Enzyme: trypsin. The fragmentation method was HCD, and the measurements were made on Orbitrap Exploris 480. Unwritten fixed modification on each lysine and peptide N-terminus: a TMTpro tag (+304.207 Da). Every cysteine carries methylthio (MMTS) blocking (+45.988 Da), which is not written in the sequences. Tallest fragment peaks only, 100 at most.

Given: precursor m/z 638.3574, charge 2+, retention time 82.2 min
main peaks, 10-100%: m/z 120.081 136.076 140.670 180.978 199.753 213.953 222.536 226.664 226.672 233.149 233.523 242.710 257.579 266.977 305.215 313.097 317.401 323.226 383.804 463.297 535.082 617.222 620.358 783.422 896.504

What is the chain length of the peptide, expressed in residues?
The peptide has 8 residues.

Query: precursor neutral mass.
1274.700 Da, obtained as 2 × (m/z − 1.00728).

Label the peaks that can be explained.
120.081 is Imm-F; 136.076 is Imm-Y; 233.149 is y2; 305.215 is cleaved tag; 620.358 is b3; 783.422 is b4; 896.504 is b5

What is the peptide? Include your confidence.
LSDYLFTL [95%]

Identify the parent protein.
Corrinoid adenosyltransferase MMAB (MMAB, Q96EY8), residues 216 to 223.

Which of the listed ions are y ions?
y2.